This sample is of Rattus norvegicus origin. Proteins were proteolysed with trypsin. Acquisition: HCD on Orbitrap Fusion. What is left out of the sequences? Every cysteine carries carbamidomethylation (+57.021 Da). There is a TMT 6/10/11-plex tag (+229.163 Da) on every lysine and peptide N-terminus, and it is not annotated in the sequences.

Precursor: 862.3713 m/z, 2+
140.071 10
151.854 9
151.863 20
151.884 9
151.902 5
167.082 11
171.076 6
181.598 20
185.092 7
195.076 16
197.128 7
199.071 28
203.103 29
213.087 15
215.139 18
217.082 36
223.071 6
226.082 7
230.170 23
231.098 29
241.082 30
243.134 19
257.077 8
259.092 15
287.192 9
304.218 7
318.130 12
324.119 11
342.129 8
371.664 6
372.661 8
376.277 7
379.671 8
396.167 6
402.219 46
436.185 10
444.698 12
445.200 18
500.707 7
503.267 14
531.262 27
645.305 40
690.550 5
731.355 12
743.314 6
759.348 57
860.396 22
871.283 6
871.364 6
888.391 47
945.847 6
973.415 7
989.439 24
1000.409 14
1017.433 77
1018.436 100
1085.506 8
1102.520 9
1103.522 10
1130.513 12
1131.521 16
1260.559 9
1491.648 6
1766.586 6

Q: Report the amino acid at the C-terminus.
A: Serine [S].

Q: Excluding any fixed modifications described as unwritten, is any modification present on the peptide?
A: No.

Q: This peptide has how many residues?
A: It has 13 residues.

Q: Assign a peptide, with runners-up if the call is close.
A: GDENNEELEETES, firm

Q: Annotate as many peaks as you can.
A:
y2-H2O: 217.082
intact tag: 230.170
b1: 287.192
y3-H2O: 318.130
b2: 402.219
a3: 503.267
b3: 531.262
b4: 645.305
a5: 731.355
b5: 759.348
a6: 860.396
b6-NH3: 871.364
b6: 888.391
a7: 989.439
b7-NH3: 1000.409
b7: 1017.433
a8: 1102.520
a8 iso1: 1103.522
b8: 1130.513
b8 iso1: 1131.521

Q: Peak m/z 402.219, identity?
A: m/z 402.219 corresponds to b2, i.e. the first 2 residues (GD), charge 1+.

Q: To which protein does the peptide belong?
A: Roundabout homolog 1 (Robo1, O55005), residues 1639 to 1651; number of other genes with the same peptide: 1.